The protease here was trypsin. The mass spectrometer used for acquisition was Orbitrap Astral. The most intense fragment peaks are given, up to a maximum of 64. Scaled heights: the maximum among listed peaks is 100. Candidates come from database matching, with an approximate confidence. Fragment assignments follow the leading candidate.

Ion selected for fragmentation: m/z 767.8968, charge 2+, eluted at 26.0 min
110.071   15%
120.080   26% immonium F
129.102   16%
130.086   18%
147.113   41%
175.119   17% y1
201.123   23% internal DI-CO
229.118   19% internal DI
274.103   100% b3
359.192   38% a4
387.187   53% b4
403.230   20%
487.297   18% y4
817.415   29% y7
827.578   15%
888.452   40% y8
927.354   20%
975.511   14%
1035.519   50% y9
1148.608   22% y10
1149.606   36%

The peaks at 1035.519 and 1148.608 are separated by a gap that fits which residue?
Delta = 113.089; match: leucine or isoleucine (L/I) (residue mass 113.084).

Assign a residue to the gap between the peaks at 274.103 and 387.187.
Here the gap is 113.084, a match for leucine or isoleucine (L/I) with its residue mass of 113.084.

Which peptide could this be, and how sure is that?
SADIIFATNDQLAR, probability 99%

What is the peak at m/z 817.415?
The ion observed at m/z 817.415 is y7. It represents the last 7 residues (TNDQLAR), charge 1+.

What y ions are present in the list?
y1, y4, y7, y8, y9 and y10.

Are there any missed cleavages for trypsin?
Zero missed sites.

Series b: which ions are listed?
b3 and b4.